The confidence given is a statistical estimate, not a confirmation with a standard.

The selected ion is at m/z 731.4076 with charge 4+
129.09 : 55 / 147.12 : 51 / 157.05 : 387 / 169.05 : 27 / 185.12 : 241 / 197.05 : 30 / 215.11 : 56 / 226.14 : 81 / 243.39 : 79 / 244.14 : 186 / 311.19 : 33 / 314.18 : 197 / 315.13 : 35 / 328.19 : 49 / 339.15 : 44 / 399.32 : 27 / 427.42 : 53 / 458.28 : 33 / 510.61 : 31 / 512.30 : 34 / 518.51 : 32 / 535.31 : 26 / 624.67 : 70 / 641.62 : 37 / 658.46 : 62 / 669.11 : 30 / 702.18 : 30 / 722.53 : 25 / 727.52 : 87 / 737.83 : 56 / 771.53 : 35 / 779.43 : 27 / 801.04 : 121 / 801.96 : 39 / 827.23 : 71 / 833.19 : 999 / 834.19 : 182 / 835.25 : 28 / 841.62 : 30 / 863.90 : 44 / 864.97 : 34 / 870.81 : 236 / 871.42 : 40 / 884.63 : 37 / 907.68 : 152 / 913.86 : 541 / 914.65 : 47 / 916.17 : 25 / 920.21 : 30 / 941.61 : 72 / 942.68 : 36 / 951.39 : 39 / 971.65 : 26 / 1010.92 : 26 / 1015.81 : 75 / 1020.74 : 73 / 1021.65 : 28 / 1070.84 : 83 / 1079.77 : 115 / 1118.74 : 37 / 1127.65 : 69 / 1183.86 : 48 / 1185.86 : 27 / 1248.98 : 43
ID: ALELPAGIKAEDIQASMDKGILTVTLPK (high)
Mass error: -4.6 ppm
Intensity explained: 61%
Backbone bonds with an ion: 12 of 27
From protein: Hsp20/alpha crystallin family protein (KEC54_19230, A0A1P8QR97)
Order not fixed by the main ion series: A1-L2, P5-I8, K9-K19, T25-L26
Assigned peaks: y1 at 147.12 | y2 at 244.14 | y4 at 458.28 | y6 at 658.46 | y7 at 771.53 | y8 at 884.63 | y9 at 941.61 | y20(2+) at 1079.77 | y24(3+) at 833.19 | y25(3+) at 870.81 | y26(3+) at 913.86 | b2 at 185.12 | b3 at 314.18 | b23(2+) at 1183.86 | y1-18 at 129.09 | y2-18 at 226.14 | y20-18(2+) at 1070.84 | a2 at 157.05 | y9 13C at 942.68

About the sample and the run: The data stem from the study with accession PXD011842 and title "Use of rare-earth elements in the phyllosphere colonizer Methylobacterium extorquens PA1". This sample is of Methylorubrum extorquens PA1 origin. Recorded for this sample: strain: PA1; material: bacterial cells; setting: in planta (Arabidopsis thaliana phyllosphere). The digestion used trypsin. The instrument was Orbitrap Fusion, and the fragmentation method was HCD. Fragments were measured at unit resolution, so match them within 0.5 m/z.